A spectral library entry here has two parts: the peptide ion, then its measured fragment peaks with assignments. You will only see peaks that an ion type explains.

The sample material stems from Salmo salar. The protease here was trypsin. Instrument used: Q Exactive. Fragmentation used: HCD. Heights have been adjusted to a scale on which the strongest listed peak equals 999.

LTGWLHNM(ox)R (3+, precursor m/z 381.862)
110.072 = 381 [H immonium]
159.091 = 999 [W immonium]
175.119 = 291 [y1]
187.144 = 246 [a2]
215.138 = 83 [b2]
255.131 = 159 [y4-CH4SO++]
287.132 = 303 [y4++]
311.674 = 138 [y5-CH4SO++]
322.151 = 58 [y2]
343.673 = 124 [y5++]
345.154 = 183 [TGW internal]
372.199 = 216 [y3-CH4SO]
433.224 = 166 [y7-CH4SO++]
436.196 = 120 [y3]
465.224 = 157 [y7++]
509.257 = 630 [y4-CH4SO]
573.256 = 245 [y4]
622.342 = 330 [y5-CH4SO]
686.336 = 140 [y5]
Confidence: 99%

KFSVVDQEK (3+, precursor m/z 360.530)
101.071 = 50 [Q immonium]
101.108 = 91 [a1]
120.081 = 69 [F immonium]
129.103 = 623 [y1-H2O]
130.087 = 173 [y1-NH3]
147.113 = 305 [y1]
159.113 = 85 [SV-CO internal]
173.100 = 54 [b3-H2O++]
187.108 = 69 [SV internal]
207.113 = 46 [FS-CO internal]
217.098 = 43 [FS-H2O internal]
235.108 = 51 [FS internal]
240.098 = 88 [QE-H2O internal]
244.093 = 528 [DQ internal]
248.176 = 161 [a2]
258.110 = 69 [QE internal]
258.145 = 384 [y2-H2O]
259.144 = 197 [b2-NH3]
276.154 = 150 [y2]
276.172 = 270 [b2]
345.192 = 42 [b3-H2O]
346.178 = 40 [b3-NH3]
363.203 = 190 [b3]
373.135 = 127 [DQE internal]
386.204 = 232 [y3-H2O]
387.188 = 471 [y3-NH3]
404.216 = 153 [y3]
434.277 = 294 [a4]
444.260 = 167 [b4-H2O]
462.272 = 656 [b4]
501.231 = 121 [y4-H2O]
502.214 = 125 [y4-NH3]
519.242 = 999 [y4]
618.308 = 142 [y5]
Confidence: 99%